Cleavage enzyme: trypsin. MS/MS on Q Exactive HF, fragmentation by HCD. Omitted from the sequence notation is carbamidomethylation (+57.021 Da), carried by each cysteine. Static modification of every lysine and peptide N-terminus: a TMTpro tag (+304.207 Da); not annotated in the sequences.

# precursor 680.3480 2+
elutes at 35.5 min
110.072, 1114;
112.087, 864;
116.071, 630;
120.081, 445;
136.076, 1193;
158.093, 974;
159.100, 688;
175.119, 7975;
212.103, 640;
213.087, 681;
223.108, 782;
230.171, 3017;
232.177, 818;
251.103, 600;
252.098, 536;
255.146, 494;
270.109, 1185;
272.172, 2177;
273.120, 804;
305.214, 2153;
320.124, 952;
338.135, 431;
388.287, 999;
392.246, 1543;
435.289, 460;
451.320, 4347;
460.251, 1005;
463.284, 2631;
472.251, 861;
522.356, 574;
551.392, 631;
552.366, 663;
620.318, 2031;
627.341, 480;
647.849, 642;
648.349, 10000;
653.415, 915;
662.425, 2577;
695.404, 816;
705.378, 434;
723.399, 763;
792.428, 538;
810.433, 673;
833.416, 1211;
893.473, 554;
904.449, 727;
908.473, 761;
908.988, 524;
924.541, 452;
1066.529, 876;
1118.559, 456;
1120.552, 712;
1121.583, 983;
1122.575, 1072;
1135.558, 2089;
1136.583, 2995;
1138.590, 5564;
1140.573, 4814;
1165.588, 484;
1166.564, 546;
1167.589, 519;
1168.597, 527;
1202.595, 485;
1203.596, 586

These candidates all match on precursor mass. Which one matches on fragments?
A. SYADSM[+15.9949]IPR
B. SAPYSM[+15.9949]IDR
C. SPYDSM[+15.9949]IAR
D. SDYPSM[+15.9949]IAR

Selected: B, SAPYSM[+15.9949]IDR.

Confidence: 0.99
Fragment assignments: 112.087 (imm. R-NH3), 136.076 (imm. Y), 158.093 (y1-NH3+), 175.119 (y1+), 273.120 (y2-NH3+), 305.214 (whole tag), 392.246 (b1+), 435.289 (a2+), 463.284 (b2+), 648.349 (parent-CH4SO++), 695.404 (a4+), 723.399 (b4+), 792.428 (b5-H2O+), 810.433 (b5+), 833.416 (y7-CH4SO+), 893.473 (b6-CH4SO+), 904.449 (y8-CH4SO+), 1121.583 (b8-CH4SO+)